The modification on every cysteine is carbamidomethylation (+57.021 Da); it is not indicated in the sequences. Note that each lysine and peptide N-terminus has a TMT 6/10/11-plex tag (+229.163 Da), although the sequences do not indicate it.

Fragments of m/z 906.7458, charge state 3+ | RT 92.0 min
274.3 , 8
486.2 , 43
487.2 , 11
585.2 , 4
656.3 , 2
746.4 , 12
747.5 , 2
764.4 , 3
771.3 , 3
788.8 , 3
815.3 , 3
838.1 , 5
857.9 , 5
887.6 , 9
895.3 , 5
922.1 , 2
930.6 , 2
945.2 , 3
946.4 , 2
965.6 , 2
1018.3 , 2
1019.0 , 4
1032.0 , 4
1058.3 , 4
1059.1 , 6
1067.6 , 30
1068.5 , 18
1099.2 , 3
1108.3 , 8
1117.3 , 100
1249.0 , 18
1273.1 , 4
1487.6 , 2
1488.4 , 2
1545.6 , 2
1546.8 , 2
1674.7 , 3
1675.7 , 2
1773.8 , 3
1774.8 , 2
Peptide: GSSDAVS(+79.97)PDTFTAEVSSDAVPDVR
How sure: 80%
Observed mass: 2717.216 Da
Ions assigned: 274.3 is y2, 486.2 is y4, 585.2 is y5, 656.3 is y6, 771.3 is y7, 746.4 is b6, 1545.6 is b13, 1674.7 is b14, 838.1 is b14++, 1773.8 is b15, 887.6 is b15++, 1032.0 is b18++, 1067.6 is b19++, 1117.3 is b20++, 1273.1 is b23++, 815.3 is b7-H3PO4, 895.3 is b7-H2O, 764.4 is b13-H2O++, 965.6 is b17-H2O++, 1108.3 is b20-H2O++, 487.2 is y4 isotope, 747.5 is b6 isotope, 1546.8 is b13 isotope, 1774.8 is b15 isotope

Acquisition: The sample derives from Homo sapiens. For digestion, trypsin was used. Fragmentation: CID; instrument: Orbitrap Fusion Lumos. MS2 resolution: low (0.5 m/z tolerance).